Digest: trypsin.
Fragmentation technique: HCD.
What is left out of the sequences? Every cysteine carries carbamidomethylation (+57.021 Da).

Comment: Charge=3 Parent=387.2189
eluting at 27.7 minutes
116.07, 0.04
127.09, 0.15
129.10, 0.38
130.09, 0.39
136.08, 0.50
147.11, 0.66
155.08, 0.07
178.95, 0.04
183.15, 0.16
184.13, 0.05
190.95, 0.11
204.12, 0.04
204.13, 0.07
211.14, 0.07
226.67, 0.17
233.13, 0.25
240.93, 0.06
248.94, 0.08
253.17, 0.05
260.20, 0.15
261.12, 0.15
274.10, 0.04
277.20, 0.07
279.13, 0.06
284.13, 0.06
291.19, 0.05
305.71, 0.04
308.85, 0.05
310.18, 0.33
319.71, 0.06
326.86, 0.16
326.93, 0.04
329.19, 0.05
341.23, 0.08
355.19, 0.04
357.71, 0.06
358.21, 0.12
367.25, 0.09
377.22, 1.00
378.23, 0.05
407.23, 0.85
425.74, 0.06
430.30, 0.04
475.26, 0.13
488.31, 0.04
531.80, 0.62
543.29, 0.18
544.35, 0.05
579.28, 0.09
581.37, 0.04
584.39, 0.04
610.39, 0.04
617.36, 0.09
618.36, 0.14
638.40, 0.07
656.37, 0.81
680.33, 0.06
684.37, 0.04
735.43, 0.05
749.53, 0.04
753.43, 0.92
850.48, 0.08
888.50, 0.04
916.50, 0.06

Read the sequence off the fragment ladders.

The neutral mass calculated from the precursor m/z 387.2189 and charge 3+ is 1158.635 Da.

Take water plus a proton (19.018) as the start and read the y series from the C-terminus:
y1 147.11: +128.09 = K
y2 310.18: +163.07 = Y
y3 407.23: +97.05 = P
y5 579.28: +172.05 = a gap (could be D + G, in either order)
y6 680.33: +101.05 = T
Remainder from the last y ion to MH+: 479.31 = a gap that this step does not resolve

The b series is read from the N-terminus and starts from a proton (1.007):
b2 211.14: +210.13 = a gap (could be L/I + P, in either order)
b3 367.25: +156.11 = R
b5 581.37: +214.12 = a gap (could be L/I + T, in either order)
b6 638.40: +57.03 = G
b7 753.43: +115.03 = D
b8 850.48: +97.05 = P
Delta mass, final b ion to full peptide (MH+ minus water): 291.15 = a gap (could be K + Y, in either order)

The complement of y 680.33 lies 113.07 from b 367.25: L/I

Result: <gap 210.13>RLTGDPYK, incomplete where a mass is shown. Mass does not tell L from I, so L stands for either.

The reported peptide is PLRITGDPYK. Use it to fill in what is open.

210.13: PL, 210.137 by calculation
The whole peptide comes to 1158.640 Da, against 1158.635 measured.

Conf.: 0.99
Peak annotations:
129.10 → y1-18
130.09 → y1-17
136.08 → immonium Y
147.11 → y1
183.15 → a2
184.13 → b3^2
204.12 → y3^2
211.14 → b2
233.13 → internal PY-28
261.12 → internal PY
274.10 → internal TGD
291.19 → b5^2
310.18 → y2
319.71 → b6^2
367.25 → b3
377.22 → b7^2
407.23 → y3
425.74 → b8^2
475.26 → y8^2
531.80 → y9^2
579.28 → y5
581.37 → b5
638.40 → b6
680.33 → y6
735.43 → b7-18
753.43 → b7
850.48 → b8